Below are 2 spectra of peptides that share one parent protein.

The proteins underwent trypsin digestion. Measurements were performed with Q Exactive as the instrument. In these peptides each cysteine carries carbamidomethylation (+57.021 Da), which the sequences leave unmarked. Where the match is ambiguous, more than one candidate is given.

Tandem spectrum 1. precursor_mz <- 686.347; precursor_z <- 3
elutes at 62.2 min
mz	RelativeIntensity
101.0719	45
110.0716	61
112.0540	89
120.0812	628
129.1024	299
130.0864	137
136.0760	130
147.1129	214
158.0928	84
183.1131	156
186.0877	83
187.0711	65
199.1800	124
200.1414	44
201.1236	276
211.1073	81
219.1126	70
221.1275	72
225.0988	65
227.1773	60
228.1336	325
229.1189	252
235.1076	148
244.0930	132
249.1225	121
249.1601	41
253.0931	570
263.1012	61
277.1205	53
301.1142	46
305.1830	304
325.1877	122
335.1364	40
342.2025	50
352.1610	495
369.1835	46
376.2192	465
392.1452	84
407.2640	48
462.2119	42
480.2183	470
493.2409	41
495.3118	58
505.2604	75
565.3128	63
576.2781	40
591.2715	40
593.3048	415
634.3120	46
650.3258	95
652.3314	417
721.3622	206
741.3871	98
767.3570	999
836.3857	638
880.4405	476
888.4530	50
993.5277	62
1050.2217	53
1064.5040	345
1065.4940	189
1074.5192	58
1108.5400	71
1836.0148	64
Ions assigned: 767.3570 [y7], 836.3857 [b8], 120.0812 [immonium F], 253.0931 [b2], 352.1610 [b3], 880.4405 [y8], 480.2183 [b4], 376.2192 [y4], 652.3314 [y6], 593.3048 [b5], 1064.5040 [b10], 228.1336 [internal VQ], 305.1830 [y3], 129.1024 [y1-H2O], 201.1236 [internal DL-CO], 229.1189 [internal DL], 147.1129 [y1], 721.3622 [b7], 235.1076 [internal DF-CO], 130.0864 [y1-NH3], 244.0930 [internal GAD], 199.1800 [internal LI-CO], 249.1225 [internal FE-CO], 650.3258 [b6], 392.1452 [internal DFE], 505.2604 [y5], 187.0711 [internal AD], 225.0988 [a2], 565.3128 [a5], 993.5277 [y9], 110.0716 [immonium H], 263.1012 [internal DF], 227.1773 [internal LI], 277.1205 [internal FE], 342.2025 [internal LDL], 101.0719 [immonium Q], 200.1414 [internal VQ-CO], 462.2119 [b4-H2O], 576.2781 [b5-NH3]
Top hit: DHVQLGADLDLIDFEAGTK
Probability correct: 0.99

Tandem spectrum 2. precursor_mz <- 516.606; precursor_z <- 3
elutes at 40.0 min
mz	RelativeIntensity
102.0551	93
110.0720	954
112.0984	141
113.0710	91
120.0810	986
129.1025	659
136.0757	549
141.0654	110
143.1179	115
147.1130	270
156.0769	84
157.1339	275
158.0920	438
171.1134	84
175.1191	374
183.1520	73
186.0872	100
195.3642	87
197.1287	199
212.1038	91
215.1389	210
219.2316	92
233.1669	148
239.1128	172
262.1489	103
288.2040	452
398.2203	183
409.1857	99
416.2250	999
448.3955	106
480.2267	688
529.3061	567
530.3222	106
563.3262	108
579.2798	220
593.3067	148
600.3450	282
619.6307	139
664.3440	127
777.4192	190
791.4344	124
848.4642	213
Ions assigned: 416.2250 [y4-CH4SO], 120.0810 [immonium F], 110.0720 [immonium H], 480.2267 [y4], 529.3061 [y5-CH4SO], 158.0920 [y1-NH3], 175.1191 [y1], 600.3450 [y6-CH4SO], 398.2203 [b3], 593.3067 [y5], 233.1669 [a2], 664.3440 [y6], 262.1489 [y2], 409.1857 [y3]
Top hit: FLHTLNGTAIAM[Oxidation]SR
Probability correct: 0.99

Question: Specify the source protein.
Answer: Serine--tRNA ligase (serS, S6A8Q3, Treponema pedis).

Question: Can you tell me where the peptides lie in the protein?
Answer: DHVQLGADLDLIDFEAGTK (138-156), FLHTLNGTAIAMSR (378-391).

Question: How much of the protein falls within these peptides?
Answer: Together they cover 33 out of 424 residues (8%).